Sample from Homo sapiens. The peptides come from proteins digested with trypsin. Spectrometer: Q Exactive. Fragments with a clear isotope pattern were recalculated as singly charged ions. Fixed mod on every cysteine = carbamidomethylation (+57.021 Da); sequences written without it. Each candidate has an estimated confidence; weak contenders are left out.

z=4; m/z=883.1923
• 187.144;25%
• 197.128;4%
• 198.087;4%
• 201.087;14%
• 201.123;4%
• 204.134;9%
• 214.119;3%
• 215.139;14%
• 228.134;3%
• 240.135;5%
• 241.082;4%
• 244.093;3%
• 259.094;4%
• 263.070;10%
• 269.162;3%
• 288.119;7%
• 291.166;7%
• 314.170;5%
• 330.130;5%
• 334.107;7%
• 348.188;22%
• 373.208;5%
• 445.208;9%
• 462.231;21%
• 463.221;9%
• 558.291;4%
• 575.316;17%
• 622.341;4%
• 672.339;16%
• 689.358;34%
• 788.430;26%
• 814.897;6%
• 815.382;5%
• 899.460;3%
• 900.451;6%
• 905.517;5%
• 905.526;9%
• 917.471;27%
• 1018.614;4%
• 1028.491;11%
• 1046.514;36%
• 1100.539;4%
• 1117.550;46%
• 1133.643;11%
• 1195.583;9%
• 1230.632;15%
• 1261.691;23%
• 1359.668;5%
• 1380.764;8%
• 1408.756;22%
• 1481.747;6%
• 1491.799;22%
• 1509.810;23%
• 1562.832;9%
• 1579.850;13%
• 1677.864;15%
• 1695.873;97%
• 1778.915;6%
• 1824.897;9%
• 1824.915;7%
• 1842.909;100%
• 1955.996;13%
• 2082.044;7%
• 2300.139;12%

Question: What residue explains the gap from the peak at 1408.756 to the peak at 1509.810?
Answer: It works out to 101.054, which fits threonine (T) (residue mass 101.048).

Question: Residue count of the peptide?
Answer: Residues: 34.

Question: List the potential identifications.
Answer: TIGTKPVAHIDQFTADM[+15.9949]LGSAELAEEVNLNGSGK
Posterior probability: 99%

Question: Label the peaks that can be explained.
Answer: {"187.144": "a2", "197.128": "b2-H2O", "201.087": "internal AE", "204.134": "y2", "214.119": "internal VN", "215.139": "b2", "228.134": "internal NL", "241.082": "internal EE-H2O", "244.093": "internal DQ", "259.094": "internal EE", "263.070": "internal DM[+15.9949]", "288.119": "internal TAD", "291.166": "y3", "314.170": "internal AEL", "330.130": "internal AEE", "334.107": "internal ADM[+15.9949]", "348.188": "y4", "373.208": "b4", "445.208": "y5-NH3", "462.231": "y5", "558.291": "y6-NH3", "575.316": "y6", "622.341": "b12-H2O(2+)", "672.339": "y7-NH3", "689.358": "y7", "788.430": "y8", "899.460": "y9-H2O", "900.451": "y9-NH3", "905.517": "b9", "917.471": "y9", "1018.614": "b10", "1046.514": "y10", "1117.550": "y11", "1133.643": "b11", "1230.632": "y12", "1261.691": "b12", "1359.668": "y13", "1380.764": "a13", "1408.756": "b13", "1491.799": "b14-H2O", "1509.810": "b14", "1562.832": "b15-H2O", "1677.864": "b16-H2O", "1695.873": "b16", "1778.915": "b17-CH4SO", "1824.897": "b17-H2O", "1842.909": "b17", "1955.996": "b18", "2082.044": "b20-H2O", "2300.139": "b22"}